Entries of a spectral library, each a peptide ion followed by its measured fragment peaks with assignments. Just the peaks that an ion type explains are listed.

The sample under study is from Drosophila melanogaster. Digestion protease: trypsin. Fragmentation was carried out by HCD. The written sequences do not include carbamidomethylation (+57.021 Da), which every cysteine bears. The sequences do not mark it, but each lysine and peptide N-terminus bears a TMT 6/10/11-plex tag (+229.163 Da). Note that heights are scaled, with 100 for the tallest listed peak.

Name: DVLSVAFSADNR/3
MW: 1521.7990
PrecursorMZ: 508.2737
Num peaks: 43
112.087 5 R-NH3 immonium
120.081 100 F immonium
141.066 2 int. SA-H2O
158.093 7 y_1-NH3
159.077 5 int. SA
159.113 4 int. SV-CO
175.119 23 y_1
183.113 2 int. LS-H2O
187.108 3 int. SV
191.118 10 int. AF-CO
201.124 3 int. LS
202.082 1 int. DN-CO
207.113 4 int. FS-CO
217.098 4 int. FS-H2O
219.113 3 int. AF
230.078 3 int. DN
230.170 14 cleaved tag
235.108 2 int. FS
271.152 2 y_2-H2O
272.136 20 y_2-NH3
274.104 3 int. SAD
289.162 69 y_2
345.198 27 b_1
387.163 3 y_3-NH3
404.190 5 y_3
416.271 13 a_2
444.266 42 b_2
458.200 2 y_4-NH3
475.227 10 y_4
529.356 4 a_3
545.233 5 y_5-NH3
557.351 37 b_3
562.259 26 y_5
616.389 8 a_4
626.372 46 b_4-H2O
644.383 56 b_4
691.317 2 y_6-H2O
709.327 19 y_6
715.458 8 a_5
725.442 10 b_5-H2O
743.452 11 b_5
780.365 10 y_7
814.490 6 b_6
Confidence in the match: high

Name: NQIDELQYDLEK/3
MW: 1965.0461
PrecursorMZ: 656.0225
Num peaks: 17
101.071 9 Q immonium
102.056 13 E immonium
136.076 56 Y immonium
230.170 82 cleaved tag
344.213 43 b_1
376.275 40 y_1
444.278 22 a_2
472.272 64 b_2
487.307 10 y_2-H2O
505.319 50 y_2
557.361 13 a_3
585.356 19 b_3
618.403 19 y_3
700.384 100 b_4
733.431 12 y_4
801.431 23 a_5
829.425 58 b_5
Confidence in the match: high

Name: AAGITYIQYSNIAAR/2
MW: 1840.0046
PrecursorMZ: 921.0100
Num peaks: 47
112.087 8 R-NH3 immonium
136.076 33 Y immonium
158.093 11 y_1-NH3
171.113 4 int. GI
175.119 53 y_1
202.082 7 int. SN
228.135 5 int. NI
229.130 6 y_2-NH3
230.170 100 cleaved tag
242.150 9 int. IQ
246.156 10 y_2
264.135 4 int. QY-CO
265.119 5 int. TY
273.213 26 a_1
292.130 5 int. QY
299.172 3 int. NIA
300.167 9 y_3-NH3
301.208 47 b_1
315.168 4 int. SNI
317.194 11 y_3
344.250 13 a_2
365.146 4 int. YSN
372.245 25 b_2
378.203 4 int. ITY
405.214 5 int. YIQ
429.267 56 b_3
506.261 4 int. TYIQ
514.356 17 a_4
527.294 6 y_5-NH3
542.351 27 b_4
544.322 6 y_5
615.404 4 a_5
625.388 10 b_5-H2O
631.354 6 y_6
643.398 29 b_5
778.471 8 a_6
788.454 9 b_6-H2O
794.417 5 y_7
806.462 35 b_6
1035.557 7 y_9
1047.607 19 b_8
1198.625 9 y_10
1299.674 11 y_11
1412.759 8 y_12
1413.761 10 y_12 isotope
1469.776 6 y_13
1540.814 7 y_14
Confidence in the match: high

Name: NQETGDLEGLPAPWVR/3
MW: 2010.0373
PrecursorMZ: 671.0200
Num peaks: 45
112.087 4 R-NH3 immonium
141.103 15 int. PA-CO
158.093 7 y_1-NH3
159.077 5 int. TG
159.092 10 W immonium
169.098 16 int. PA
175.119 35 y_1
187.072 4 int. EG
201.124 9 int. DL-CO
215.140 5 int. LE-CO
229.119 4 int. DL
230.170 36 cleaved tag
243.135 8 int. LE
256.145 11 int. PW-CO
257.161 6 y_2-NH3
266.150 4 int. PAP
274.104 6 int. TGD
274.188 5 y_2
279.164 10 y_4++
284.140 18 int. PW
344.214 8 b_1
363.208 3 y_6++
383.209 7 int. PWV
443.241 3 y_3-NH3
444.278 4 a_2
460.269 4 y_3
472.273 13 b_2
540.294 16 y_4-NH3
557.321 30 y_4
573.321 6 a_3
601.316 27 b_3
628.353 8 y_5
702.363 8 b_4
708.383 6 y_6-NH3
725.411 100 y_6
759.385 5 b_5
856.404 5 b_6-H2O
857.384 4 b_6-NH3
874.413 95 b_6
895.518 18 y_8
987.499 12 b_7
1024.561 7 y_9
1088.543 3 a_8
1116.541 9 b_8
1173.562 21 b_9
Confidence in the match: high

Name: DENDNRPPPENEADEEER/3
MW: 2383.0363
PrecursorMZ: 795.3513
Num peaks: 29
112.087 23 R-NH3 immonium
158.093 19 y_1-NH3
175.119 78 y_1
230.171 100 cleaved tag
304.162 61 y_2
345.197 27 b_1
433.205 14 y_3
474.241 18 b_2
487.232 30 b_6++
562.248 52 y_4
588.285 18 b_3
657.778 17 y_11++
677.276 9 y_5
697.336 11 b_10++
697.834 14 b_10++ isotope
703.311 75 b_4
748.314 11 y_6
789.687 12 prec-NH3+++
817.358 17 b_5
818.874 10 b_12++
841.378 21 y_14++
911.910 23 b_14++
912.410 40 b_14++ isotope
956.422 25 b_6-NH3
991.400 17 y_8
1217.494 21 y_10
1218.496 24 y_10 isotope
1314.548 22 y_11
1411.600 26 y_12
Confidence in the match: high